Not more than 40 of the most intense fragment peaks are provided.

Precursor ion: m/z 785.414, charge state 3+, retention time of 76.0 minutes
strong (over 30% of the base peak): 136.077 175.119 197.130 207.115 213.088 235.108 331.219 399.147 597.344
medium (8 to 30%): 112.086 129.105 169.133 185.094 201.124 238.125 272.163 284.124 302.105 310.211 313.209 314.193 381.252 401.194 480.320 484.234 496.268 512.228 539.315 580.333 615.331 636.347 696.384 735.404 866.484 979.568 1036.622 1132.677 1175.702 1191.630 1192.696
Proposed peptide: AYLPDADLSTDPVLAVVPADRR
Confidence: 60%
Alternatives: none in contention
Fragment annotation:
112.086 immonium R-NH3
136.077 immonium Y
169.133 PV-CO internal
175.119 y1
197.130 PV internal
201.124 LS internal
207.115 a2
213.088 PD internal
235.108 b2
284.124 PDA internal
310.211 PVL internal
313.209 y2-H2O
314.193 y2-NH3
331.219 y2
381.252 PVLA internal
480.320 PVLAV internal
696.384 y6-NH3
866.484 y8-NH3
979.568 y9-NH3
1175.702 y11-NH3
1192.696 y11

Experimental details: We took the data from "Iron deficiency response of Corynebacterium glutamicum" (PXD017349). The biological source of the sample is Corynebacterium glutamicum ATCC 13032. Experimental condition: strain: ATCC 13032; genotype: wild type; material: cells; medium: glucose minimal medium; time: late exponential phase; treatment: regular iron; dose: 36 µM iron. Digestion protease: trypsin. Instrument = TripleTOF 6600.